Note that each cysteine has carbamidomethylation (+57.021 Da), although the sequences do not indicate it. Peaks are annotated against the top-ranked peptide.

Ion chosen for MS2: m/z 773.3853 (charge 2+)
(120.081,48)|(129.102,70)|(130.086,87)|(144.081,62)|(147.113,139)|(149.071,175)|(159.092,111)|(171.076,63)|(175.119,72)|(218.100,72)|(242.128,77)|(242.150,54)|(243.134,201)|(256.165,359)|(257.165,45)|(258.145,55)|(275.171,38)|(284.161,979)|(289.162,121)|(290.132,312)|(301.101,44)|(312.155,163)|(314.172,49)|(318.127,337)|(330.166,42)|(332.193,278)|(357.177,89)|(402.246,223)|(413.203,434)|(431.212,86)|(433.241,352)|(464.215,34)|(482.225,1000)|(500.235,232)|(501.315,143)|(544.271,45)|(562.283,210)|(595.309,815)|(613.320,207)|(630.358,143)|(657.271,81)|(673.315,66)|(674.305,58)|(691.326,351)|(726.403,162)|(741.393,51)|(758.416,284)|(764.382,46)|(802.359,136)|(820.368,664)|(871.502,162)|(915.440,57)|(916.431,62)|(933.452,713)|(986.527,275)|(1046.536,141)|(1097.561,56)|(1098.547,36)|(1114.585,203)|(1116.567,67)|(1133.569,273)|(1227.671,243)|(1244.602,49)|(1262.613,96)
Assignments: {"y1": 147.113, "y2": 275.171, "y3": 332.193, "y4": 433.241, "y5": 562.283, "y6": 691.326, "y7": 820.368, "y8": 933.452, "y9": 1046.536, "y10": 1133.569, "y11": 1262.613, "b2": 171.076, "b3": 284.161, "b4": 413.203, "b5": 500.235, "b6": 613.320, "b7": 726.403, "y1-H2O": 129.102, "y1-NH3": 130.086, "y2-NH3": 258.145, "y5-H2O": 544.271, "y6-H2O": 673.315, "y6-NH3": 674.305, "y7-H2O": 802.359, "y8-H2O": 915.440, "y8-NH3": 916.431, "y11-H2O": 1244.602, "b5-H2O": 482.225, "b6-H2O": 595.309, "a3": 256.165, "precursor-H2O 2+": 764.382, "internal LE": 243.134, "internal LES-H2O": 312.155, "internal ALE": 314.172, "internal LES": 330.166}
Peptide: [Acetyl]-GALESLIEEETGQK, probability 99%
Modifications: acetylation on the N-terminus
Elemental formula: C65H108N16O27
Calculated mass: 1544.7570 Da
Precursor error: -0.6 ppm
Protein: Progonadoliberin-1 (GNRH1, P01148)
Organism: Homo sapiens

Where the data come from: Sampled organism(s): Homo sapiens. Digestion of the proteins employed trypsin. Fragmentation | HCD.